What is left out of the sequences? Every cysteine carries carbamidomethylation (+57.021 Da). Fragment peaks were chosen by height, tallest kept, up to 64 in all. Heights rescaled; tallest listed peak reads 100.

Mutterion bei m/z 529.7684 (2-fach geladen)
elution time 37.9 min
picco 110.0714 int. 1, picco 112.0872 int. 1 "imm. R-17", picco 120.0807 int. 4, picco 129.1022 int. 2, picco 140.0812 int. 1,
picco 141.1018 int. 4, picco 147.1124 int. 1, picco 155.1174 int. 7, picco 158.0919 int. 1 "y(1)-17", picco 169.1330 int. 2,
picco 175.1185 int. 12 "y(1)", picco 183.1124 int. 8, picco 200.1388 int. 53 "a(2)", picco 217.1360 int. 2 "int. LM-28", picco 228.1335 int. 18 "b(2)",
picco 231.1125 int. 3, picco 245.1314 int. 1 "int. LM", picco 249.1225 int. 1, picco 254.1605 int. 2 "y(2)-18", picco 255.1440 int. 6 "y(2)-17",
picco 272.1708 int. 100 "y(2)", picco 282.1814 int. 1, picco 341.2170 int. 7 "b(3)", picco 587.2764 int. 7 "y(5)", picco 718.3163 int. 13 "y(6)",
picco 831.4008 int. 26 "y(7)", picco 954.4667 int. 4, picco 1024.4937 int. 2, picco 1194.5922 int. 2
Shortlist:
#1 NILMAEDPR (prob. 99%)
PTMs: none; Molecular formula: C44H75N13O15S; Theoretical neutral mass: 1057.5226 Da; Mass error: -0.4 ppm; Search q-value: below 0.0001

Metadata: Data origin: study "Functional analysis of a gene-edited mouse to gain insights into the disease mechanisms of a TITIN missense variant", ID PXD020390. The sample under study is from Mus musculus. Enzyme: trypsin. The data come from Q Exactive.